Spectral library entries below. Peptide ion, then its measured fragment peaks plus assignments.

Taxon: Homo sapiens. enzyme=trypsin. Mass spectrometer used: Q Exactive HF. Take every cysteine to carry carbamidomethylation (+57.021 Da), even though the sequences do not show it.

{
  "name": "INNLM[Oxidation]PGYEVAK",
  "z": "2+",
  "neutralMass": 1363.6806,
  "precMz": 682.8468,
  "peak_list": [[1137.557, 0.13, "y10+"], [1089.583, 0.11], [910.443, 0.10, "y8+"], [830.370, 0.12], [763.400, 1.00, "y7+"], [737.367, 0.10], [637.331, 0.12], [617.300, 0.20, "y11-H2O++"], [546.257, 0.27, "PGYEV internal"], [455.259, 0.11, "b4+"], [447.187, 0.20, "PGYE internal"], [382.207, 0.12, "y7++"], [342.177, 0.44, "b3+"], [319.263, 0.09], [249.160, 0.29], [244.094, 0.10], [235.105, 0.11], [229.094, 0.11, "NN internal"], [228.135, 0.41, "b2+"], [227.359, 0.08], [218.147, 0.11, "y2+"], [216.167, 0.12], [200.140, 0.14, "a2+"], [199.071, 0.13], [191.119, 0.11], [175.119, 0.26], [147.113, 0.31, "y1+"], [136.076, 0.33, "imm. Y"], [129.102, 0.33, "y1-H2O+"], [129.066, 0.10], [120.081, 0.36], [110.071, 0.23]]
}
Estimated confidence: 99%

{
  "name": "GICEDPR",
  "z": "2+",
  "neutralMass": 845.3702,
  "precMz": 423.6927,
  "peak_list": [[747.390, 0.01], [714.372, 0.05], [697.353, 0.07], [676.273, 0.15, "y5+"], [648.313, 0.03], [586.319, 0.09], [585.316, 0.03], [572.279, 0.03], [516.240, 0.02, "y4+"], [487.251, 0.05], [474.198, 0.01], [439.167, 0.01], [405.107, 0.09, "CED internal"], [372.224, 0.41], [348.688, 0.01], [343.158, 0.01], [337.188, 0.04], [331.142, 0.02, "b3+"], [325.148, 0.02], [290.080, 0.04, "CE internal"], [275.172, 0.03], [272.172, 1.00, "y2+"], [262.083, 0.03, "CE-CO internal"], [260.106, 0.12], [246.127, 0.03], [244.127, 0.01], [226.118, 0.15], [211.108, 0.01], [201.123, 0.02], [198.124, 0.02], [183.112, 0.02], [175.119, 0.12, "y1+"], [171.149, 0.03], [171.113, 0.06, "b2+"], [149.074, 0.15], [147.113, 0.06], [143.118, 0.55, "a2+"], [136.075, 0.01], [133.043, 0.16, "imm. C(cam)"], [129.102, 0.08], [115.086, 0.03], [110.071, 0.04]]
}
Estimated confidence: 95%

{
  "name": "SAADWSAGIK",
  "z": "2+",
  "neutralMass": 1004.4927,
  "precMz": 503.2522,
  "peak_list": [[901.431, 0.04], [868.497, 0.17], [867.511, 0.11], [858.507, 0.07], [857.522, 0.05], [847.429, 0.39, "y8+"], [792.370, 0.10], [791.373, 0.05], [776.391, 0.30, "y7+"], [744.437, 0.42], [743.474, 0.04], [726.436, 0.08], [661.367, 0.28, "y6+"], [616.380, 0.34], [615.407, 0.08], [588.244, 0.04], [553.300, 0.05], [480.249, 0.05], [475.286, 0.21, "y5+"], [471.269, 0.06], [470.780, 0.05], [462.267, 0.06], [434.750, 0.09], [434.256, 0.04], [415.038, 0.06], [391.129, 0.07], [390.207, 0.12], [389.243, 0.15], [389.184, 0.10], [388.256, 0.10, "y4+"], [373.186, 0.06], [367.162, 0.05], [355.234, 0.04], [327.133, 0.08, "b4-H2O+"], [325.185, 0.09], [322.675, 0.04, "y6-NH3++"], [317.218, 0.14, "y3+"], [302.113, 0.04, "DW internal"], [299.061, 0.16], [288.205, 0.04], [276.156, 0.12], [263.070, 0.07], [262.152, 0.07], [261.126, 0.13], [258.144, 0.18], [244.092, 0.05], [242.151, 0.09, "AGI internal"], [233.132, 0.44], [230.114, 0.06, "b3+"], [227.174, 0.05], [217.064, 0.06], [216.098, 0.06, "SAG internal"], [197.129, 0.08], [186.123, 0.15], [175.119, 0.12], [169.133, 0.24], [167.055, 0.06], [159.092, 0.13, "imm. W"], [159.076, 0.70, "b2+"], [149.045, 0.10], [147.113, 0.27, "y1+"], [141.102, 0.06], [131.081, 1.00, "a2+"], [130.032, 0.05]]
}
Estimated confidence: 99%

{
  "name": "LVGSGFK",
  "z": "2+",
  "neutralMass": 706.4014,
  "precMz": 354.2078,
  "peak_list": [[594.434, 0.04], [594.323, 0.40, "y6+"], [495.256, 1.00, "y5+"], [442.211, 0.03], [438.235, 0.11, "y4+"], [434.217, 0.20], [430.205, 0.03], [351.203, 0.11, "y3+"], [349.151, 0.04, "GSGF internal"], [335.148, 0.05], [321.155, 0.22], [302.141, 0.04], [294.181, 0.14, "y2+"], [285.009, 0.14], [283.142, 0.03], [246.124, 0.11], [227.367, 0.06], [213.159, 0.10, "b2+"], [202.081, 0.03, "GSG internal"], [187.087, 0.07], [185.165, 0.94, "a2+"], [184.073, 0.10, "GSG-H2O internal"], [177.102, 0.06], [175.118, 0.05], [147.113, 0.25, "y1+"], [143.598, 0.02], [132.081, 0.07], [120.081, 0.28, "imm. F"]]
}
Estimated confidence: 99%